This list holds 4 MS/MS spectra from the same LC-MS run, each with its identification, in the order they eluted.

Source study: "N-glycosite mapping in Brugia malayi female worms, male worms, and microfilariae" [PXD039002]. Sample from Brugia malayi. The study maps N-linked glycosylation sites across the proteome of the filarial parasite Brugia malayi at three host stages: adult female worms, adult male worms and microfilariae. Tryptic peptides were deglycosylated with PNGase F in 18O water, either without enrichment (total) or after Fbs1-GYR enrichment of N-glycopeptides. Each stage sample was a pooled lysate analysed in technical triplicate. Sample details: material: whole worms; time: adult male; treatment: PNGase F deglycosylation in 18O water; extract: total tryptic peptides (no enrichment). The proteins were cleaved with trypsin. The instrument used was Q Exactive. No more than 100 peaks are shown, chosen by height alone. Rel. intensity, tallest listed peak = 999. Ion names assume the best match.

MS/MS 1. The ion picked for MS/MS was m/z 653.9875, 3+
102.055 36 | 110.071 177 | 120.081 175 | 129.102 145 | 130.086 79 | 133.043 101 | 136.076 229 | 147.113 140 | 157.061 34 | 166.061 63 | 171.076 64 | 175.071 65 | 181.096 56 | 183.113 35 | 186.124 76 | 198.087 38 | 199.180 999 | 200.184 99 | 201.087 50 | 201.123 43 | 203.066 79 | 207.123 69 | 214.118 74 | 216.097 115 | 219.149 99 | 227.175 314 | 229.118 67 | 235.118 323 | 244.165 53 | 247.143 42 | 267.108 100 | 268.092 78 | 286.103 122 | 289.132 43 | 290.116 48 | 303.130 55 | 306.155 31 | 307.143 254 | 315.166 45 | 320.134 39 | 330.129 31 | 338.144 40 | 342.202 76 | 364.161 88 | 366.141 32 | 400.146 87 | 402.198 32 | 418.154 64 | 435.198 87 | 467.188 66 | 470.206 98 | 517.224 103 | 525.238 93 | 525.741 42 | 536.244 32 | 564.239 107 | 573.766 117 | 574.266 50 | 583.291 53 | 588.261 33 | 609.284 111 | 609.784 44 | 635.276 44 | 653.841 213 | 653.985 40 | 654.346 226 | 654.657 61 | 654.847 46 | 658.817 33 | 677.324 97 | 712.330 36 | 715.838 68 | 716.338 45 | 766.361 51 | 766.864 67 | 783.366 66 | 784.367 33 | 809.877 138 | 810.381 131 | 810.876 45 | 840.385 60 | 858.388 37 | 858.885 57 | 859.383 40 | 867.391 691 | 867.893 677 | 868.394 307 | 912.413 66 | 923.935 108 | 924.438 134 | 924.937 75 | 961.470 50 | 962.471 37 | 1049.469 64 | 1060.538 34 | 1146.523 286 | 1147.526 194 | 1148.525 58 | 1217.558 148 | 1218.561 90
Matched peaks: y1 +K = 147.113; y2 +C(cam) = 307.143; y3 +Y = 470.206; y4 +L = 583.291; y5 +E = 712.330; y6 +A = 783.366; y7 +E = 912.413; y8 +H = 1049.469; y8++ = 525.238; y9 +P = 1146.523; y9++ = 573.766; y10 +A = 1217.558; y10++ = 609.284; y11++ +V = 658.817; y12++ +N = 715.838; y13++ +T = 766.361; y14++ +S = 809.877; y15++ +D = 867.391; y16++ +L = 923.935; b2 +LL = 227.175; b3 +D = 342.202; y1-H2O = 129.102; y1-NH3 = 130.086; y2-H2O = 289.132; y2-NH3 = 290.116; y15-H2O++ = 858.388; y15-NH3++ = 858.885; a2 = 199.180; parent+++ = 653.985; internal DS-CO = 175.071; internal NV-CO = 186.124; internal TN-H2O = 198.087; internal EA = 201.087; internal LD-CO = 201.123; internal DS = 203.066; internal PH-CO = 207.123; internal NV = 214.118; internal TN = 216.097; internal LD = 229.118; internal PH = 235.118; internal HE = 267.108; internal STN = 303.130; internal APH = 306.155; internal TNV = 315.166; internal HEA-H2O = 320.134; internal EAE = 330.129; internal HEA = 338.144; internal PHE = 364.161; internal STNV = 402.198; internal DSTN = 418.154; internal APHE = 435.198; internal HEAE = 467.188; internal PHEAE = 564.239; internal PHEAEL = 677.324; imm(E) = 102.055; imm(H) = 110.071; imm(C(cam)) = 133.043; imm(Y) = 136.076; a2 isotope = 200.184; y8++ isotope = 525.741; y9++ isotope = 574.266; y10++ isotope = 609.784; y12++ isotope = 716.338; y13++ isotope = 766.864; y6 isotope = 784.367; y14++ isotope = 810.381; y14++ 2nd isotope = 810.876; y15-NH3++ isotope = 859.383; y15++ isotope = 867.893; y15++ 2nd isotope = 868.394; y16++ isotope = 924.438; y16++ 2nd isotope = 924.937; y9 isotope = 1147.526; y9 2nd isotope = 1148.525; y10 isotope = 1218.561
Likeliest peptide: LLDSTNVAPHEAELYC(cam)K
Certainty: very high, 99%
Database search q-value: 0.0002
Taxon: Brugia malayi
Residues the ladder does not order: none

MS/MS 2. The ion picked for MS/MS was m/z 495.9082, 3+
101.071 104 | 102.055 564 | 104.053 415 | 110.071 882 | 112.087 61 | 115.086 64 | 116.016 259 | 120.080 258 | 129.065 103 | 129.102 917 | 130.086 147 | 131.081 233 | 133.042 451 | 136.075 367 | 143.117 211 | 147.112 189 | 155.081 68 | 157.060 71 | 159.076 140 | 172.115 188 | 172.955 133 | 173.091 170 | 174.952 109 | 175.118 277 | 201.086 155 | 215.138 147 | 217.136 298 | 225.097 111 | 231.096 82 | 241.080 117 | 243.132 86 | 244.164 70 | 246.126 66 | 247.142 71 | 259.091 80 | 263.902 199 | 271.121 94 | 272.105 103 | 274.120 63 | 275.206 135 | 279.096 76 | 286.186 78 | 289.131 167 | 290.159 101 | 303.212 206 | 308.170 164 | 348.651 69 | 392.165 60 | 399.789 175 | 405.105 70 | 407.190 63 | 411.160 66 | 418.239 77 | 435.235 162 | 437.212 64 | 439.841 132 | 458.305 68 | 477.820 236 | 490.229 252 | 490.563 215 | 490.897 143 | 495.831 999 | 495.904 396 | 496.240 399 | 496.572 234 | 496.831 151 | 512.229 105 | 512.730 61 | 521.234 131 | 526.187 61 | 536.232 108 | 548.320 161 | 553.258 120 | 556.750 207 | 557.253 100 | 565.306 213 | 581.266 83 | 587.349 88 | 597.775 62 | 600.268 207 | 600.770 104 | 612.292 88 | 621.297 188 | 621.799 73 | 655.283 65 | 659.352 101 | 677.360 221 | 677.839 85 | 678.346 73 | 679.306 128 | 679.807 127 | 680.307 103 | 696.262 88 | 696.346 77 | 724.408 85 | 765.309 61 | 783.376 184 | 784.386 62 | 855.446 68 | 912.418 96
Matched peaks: y1 +K = 147.112; y2 +K = 275.206; y3 +C(cam) = 435.235; y4 +L = 548.320; y5 +E = 677.360; y9++ = 597.775; y10++ +Y = 679.306; b3 +KYD = 407.190; b4 +E = 536.232; b5 +C(cam) = 696.262; y1-H2O = 129.102; y1-NH3 = 130.086; y5-H2O = 659.352; parent-NH3+++ = 490.229; parent+++ = 495.904; imm(E) = 102.055; imm(C(cam)) = 133.042; imm(Y) = 136.075; parent-NH3+++ isotope = 490.563; parent-NH3+++ 2nd isotope = 490.897; parent+++ isotope = 496.240; parent+++ 2nd isotope = 496.572; y10++ isotope = 679.807; y10++ 2nd isotope = 680.307
Likeliest peptide: KYDEC(cam)IELC(cam)KK
Certainty: very high, 99%
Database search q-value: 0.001
Taxon: Brugia malayi
Residues the ladder does not order: none
Probable second peptide in the scan: AVHSADDSSAEESMFDRK [z=4] - y2 = 303.212; b3 = 308.170; y3 = 418.239; y4 = 565.306; b6 = 581.266; y5 = 696.346; y6 = 783.376; y7 = 912.418

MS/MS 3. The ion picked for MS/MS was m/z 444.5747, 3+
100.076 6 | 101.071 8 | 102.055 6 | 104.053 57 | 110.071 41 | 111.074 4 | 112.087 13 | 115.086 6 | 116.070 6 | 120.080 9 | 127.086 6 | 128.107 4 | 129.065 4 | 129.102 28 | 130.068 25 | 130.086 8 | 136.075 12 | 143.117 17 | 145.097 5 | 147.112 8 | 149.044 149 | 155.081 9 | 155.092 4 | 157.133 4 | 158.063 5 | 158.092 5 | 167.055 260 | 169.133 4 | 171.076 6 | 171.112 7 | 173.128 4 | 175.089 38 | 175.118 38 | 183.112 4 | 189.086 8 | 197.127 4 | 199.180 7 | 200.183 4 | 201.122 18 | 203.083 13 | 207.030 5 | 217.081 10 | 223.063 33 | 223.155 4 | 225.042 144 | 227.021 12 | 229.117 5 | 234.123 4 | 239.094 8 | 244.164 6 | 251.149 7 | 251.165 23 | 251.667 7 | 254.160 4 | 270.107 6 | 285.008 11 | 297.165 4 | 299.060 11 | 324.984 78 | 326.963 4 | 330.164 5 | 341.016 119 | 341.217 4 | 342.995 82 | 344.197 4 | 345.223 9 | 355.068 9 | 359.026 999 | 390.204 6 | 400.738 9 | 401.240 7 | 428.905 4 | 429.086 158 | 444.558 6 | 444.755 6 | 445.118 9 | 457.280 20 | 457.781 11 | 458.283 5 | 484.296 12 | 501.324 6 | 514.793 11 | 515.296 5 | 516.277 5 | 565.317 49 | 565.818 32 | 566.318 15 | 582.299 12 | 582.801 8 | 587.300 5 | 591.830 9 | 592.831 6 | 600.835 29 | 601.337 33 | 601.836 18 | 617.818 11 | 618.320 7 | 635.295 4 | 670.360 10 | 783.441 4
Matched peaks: y1 +R = 175.118; y4 +GIR = 501.324; y4++ = 251.165; y6++ +AD = 344.197; y7++ +L = 400.738; y8++ +L = 457.280; y9++ +D = 514.793; y10++ +T = 565.317; y11++ +A = 600.835; b2 +MA = 203.083; y1-NH3 = 158.092; y4-NH3 = 484.296; y6-NH3 = 670.360; y7-NH3 = 783.441; y11-H2O++ = 591.830; a2 = 175.089; imm(M) = 104.053; imm(R-NH3) = 112.087; y4++ isotope = 251.667; y7++ isotope = 401.240; y8++ isotope = 457.781; y8++ 2nd isotope = 458.283; y9++ isotope = 515.296; y10++ isotope = 565.818; y10++ 2nd isotope = 566.318; y11++ isotope = 601.337; y11++ 2nd isotope = 601.836
Likeliest peptide: MATDLLADGIRR
Certainty: high, 90%
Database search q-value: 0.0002
Taxon: Brugia malayi
Residues the ladder does not order: A7-D8, G9-R11

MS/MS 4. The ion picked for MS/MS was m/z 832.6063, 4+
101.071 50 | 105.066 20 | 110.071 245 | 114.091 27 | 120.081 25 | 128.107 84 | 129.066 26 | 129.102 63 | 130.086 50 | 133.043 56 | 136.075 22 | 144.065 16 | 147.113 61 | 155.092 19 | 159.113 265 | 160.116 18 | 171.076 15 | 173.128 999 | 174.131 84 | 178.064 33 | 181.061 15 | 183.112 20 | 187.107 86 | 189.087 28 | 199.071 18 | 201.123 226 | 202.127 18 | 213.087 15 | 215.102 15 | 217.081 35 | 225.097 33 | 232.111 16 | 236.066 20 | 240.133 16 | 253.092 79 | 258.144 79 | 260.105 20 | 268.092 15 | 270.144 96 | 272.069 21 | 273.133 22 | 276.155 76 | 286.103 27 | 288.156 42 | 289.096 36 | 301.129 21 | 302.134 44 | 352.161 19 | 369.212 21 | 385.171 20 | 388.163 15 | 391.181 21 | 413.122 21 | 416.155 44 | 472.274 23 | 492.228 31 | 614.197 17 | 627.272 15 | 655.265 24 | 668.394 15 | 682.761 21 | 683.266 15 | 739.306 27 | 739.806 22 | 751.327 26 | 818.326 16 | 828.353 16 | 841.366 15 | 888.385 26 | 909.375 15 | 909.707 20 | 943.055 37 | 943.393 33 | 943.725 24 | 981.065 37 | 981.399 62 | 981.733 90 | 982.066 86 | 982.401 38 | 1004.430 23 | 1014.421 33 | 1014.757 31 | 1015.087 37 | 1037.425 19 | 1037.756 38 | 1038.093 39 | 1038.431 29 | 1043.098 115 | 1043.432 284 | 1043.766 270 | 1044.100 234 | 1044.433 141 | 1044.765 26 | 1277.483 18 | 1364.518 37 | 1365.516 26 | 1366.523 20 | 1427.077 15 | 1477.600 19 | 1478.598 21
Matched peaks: y1 +K = 147.113; y2 +E = 276.155; y3 +D = 391.181; y4 +T = 492.228; y6 +C(cam)V = 751.327; y7 +H = 888.385; y10 +NC(cam)D = 1277.483; y11 +S = 1364.518; y11++ = 682.761; y12 +L = 1477.600; y12++ = 739.306; y24+++ = 981.065; y26+++ +SV = 1043.098; b2 +SI = 201.123; b3 +S = 288.156; y1-H2O = 129.102; y1-NH3 = 130.086; y2-H2O = 258.144; b2-H2O = 183.112; b3-H2O = 270.144; b4-H2O = 369.212; a2 = 173.128; parent-NH3++++ = 828.353; internal SV-CO = 159.113; internal TS-H2O = 171.076; internal SV = 187.107; internal TS = 189.087; internal DT-H2O = 199.071; internal VD = 215.102; internal DT = 217.081; internal DH-CO = 225.097; internal MQ-CO = 232.111; internal DH = 253.092; internal MQ = 260.105; internal HY-CO = 273.133; internal QC(cam) = 289.096; internal HY = 301.129; internal SVD = 302.134; internal VDH = 352.161; internal C(cam)QV = 388.163; internal C(cam)DH = 413.122; internal DHY = 416.155; imm(Q) = 101.071; imm(H) = 110.071; imm(C(cam)) = 133.043; imm(Y) = 136.075; internal SV-CO isotope = 160.116; a2 isotope = 174.131; b2 isotope = 202.127; y11++ isotope = 683.266; y12++ isotope = 739.806; y24+++ isotope = 981.399; y24+++ 2nd isotope = 981.733; y24+++ 3rd isotope = 982.066; y26+++ isotope = 1043.432; y26+++ 2nd isotope = 1043.766; y26+++ 3rd isotope = 1044.100; y11 isotope = 1365.516; y11 2nd isotope = 1366.523; y12 isotope = 1478.598
Likeliest peptide: SISVDTSVDHYMQC(cam)QVLSNC(cam)DHC(cam)VTDEK
Certainty: very high, 99%
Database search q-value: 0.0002
Taxon: Brugia malayi
Residues the ladder does not order: S1-I2, D5-V16, N19-D21, C23-V24